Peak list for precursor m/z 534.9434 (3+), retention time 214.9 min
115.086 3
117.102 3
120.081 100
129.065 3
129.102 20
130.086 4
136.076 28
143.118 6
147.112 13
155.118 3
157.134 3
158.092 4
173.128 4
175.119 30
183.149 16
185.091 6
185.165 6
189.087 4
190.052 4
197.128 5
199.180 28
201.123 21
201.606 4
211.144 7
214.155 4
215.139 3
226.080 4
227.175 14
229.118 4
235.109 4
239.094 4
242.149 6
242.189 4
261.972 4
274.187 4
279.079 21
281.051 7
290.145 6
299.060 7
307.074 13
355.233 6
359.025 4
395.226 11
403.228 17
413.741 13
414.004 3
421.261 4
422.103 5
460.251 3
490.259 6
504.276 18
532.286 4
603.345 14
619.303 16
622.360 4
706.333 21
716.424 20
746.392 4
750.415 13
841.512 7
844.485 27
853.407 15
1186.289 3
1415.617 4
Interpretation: IPPSINQFSDTLDR
Confidence: high, 99%
Modifications: none
Molecular formula: C70H111N19O24
Calculated monoisotopic mass: 1601.8049 Da
Explained intensity: 48%
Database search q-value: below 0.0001
Protein match: 60S ribosomal protein L7a (TRIADDRAFT_37190, B3RP05)
Precursor neutral mass: 1601.808 Da
Assigned peaks:
m/z 120.08: F immonium
m/z 158.09: y1-NH3
m/z 173.13: int(SI-CO)
m/z 175.12: y1
m/z 183.15: a2
m/z 185.09: int(PS)
m/z 197.13: int(TL-H2O)
m/z 201.12: int(SI)
m/z 211.14: b2
m/z 215.14: int(TL)
m/z 229.12: int(LD)
m/z 235.11: int(FS)
m/z 290.15: y2
m/z 395.23: b4
m/z 403.23: y3
m/z 504.28: y4
m/z 619.30: y5
m/z 622.36: b6
m/z 706.33: y6
m/z 750.42: b7
m/z 853.41: y7

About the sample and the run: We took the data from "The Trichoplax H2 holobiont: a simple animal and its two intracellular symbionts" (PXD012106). organism=Trichoplax sp. H2. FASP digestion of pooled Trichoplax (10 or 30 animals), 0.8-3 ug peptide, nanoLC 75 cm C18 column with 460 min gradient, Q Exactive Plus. Conditions of this sample: material: whole animals. For digestion, trypsin was used. Spectra were acquired by HCD fragmentation.